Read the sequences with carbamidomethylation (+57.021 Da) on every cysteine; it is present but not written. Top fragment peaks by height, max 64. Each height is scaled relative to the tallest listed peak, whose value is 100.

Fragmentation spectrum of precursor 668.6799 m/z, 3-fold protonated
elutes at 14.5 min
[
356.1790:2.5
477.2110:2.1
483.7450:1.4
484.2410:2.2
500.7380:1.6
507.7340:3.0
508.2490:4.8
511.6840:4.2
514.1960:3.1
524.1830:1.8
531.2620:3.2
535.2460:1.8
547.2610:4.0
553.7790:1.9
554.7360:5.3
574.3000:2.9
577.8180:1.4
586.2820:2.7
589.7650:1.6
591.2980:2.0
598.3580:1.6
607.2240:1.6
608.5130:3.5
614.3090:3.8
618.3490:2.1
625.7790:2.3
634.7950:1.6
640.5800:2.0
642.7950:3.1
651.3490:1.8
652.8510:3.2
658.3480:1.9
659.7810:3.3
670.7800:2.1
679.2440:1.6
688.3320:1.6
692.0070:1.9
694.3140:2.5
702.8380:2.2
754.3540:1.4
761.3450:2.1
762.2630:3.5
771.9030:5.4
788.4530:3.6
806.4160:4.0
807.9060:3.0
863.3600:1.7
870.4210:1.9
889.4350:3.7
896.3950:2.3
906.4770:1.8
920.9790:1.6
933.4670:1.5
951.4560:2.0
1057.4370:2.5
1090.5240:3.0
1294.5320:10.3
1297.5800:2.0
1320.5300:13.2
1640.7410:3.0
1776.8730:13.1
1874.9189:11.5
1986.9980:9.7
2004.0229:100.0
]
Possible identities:
1) KVYACEVTHQGLSSPVTK (moderate, 65%)
Fragment matches:
ion	m/z
y(11)(2+)	577.8180
y(6)	618.3490
y(8)	788.4530
b(16)-NH3(2+)	870.4210
b(8)-H2O	933.4670
b(8)	951.4560
y(16)	1776.8730
prec	2004.0229

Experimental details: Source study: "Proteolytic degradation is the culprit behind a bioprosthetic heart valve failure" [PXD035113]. The sample material stems from Homo sapiens. The digesting enzyme was trypsin. MS instrument: maXis.